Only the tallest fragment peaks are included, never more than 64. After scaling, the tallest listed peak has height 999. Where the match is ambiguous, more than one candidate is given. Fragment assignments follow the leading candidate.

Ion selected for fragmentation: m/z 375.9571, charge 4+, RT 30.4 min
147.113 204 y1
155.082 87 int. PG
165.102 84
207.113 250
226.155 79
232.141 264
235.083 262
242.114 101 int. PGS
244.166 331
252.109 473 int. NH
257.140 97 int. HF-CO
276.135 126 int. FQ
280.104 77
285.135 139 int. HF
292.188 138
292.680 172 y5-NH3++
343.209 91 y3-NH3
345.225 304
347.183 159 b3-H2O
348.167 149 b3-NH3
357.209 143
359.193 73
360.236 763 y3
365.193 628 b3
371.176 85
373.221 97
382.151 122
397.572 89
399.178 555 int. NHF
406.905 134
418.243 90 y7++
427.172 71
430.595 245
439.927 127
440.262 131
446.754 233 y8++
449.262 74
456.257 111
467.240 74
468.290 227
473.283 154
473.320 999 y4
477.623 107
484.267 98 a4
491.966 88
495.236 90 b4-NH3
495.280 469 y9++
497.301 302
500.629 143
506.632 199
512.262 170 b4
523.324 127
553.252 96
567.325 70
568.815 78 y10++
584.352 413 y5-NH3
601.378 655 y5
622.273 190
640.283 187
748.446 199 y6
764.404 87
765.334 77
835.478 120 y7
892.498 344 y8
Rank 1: LNHFPGSFQIGRK [near certain, 99%]
PTMs: none
Molecular formula: C69H105N21O17
Monoisotopic mass: 1499.7997 Da
Precursor mass error: -0.3 ppm
Matched intensity: 59%
Cleavages seen: 9 of 12
Precursor neutral mass: 1499.799 Da

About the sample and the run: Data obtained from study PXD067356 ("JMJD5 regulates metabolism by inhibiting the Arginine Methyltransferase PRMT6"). The study covers Homo sapiens and Mus musculus. The sample: genotype: JMJD5 catalytically dead mutant. Protease: trypsin. Instrument: Orbitrap Fusion Lumos, HCD.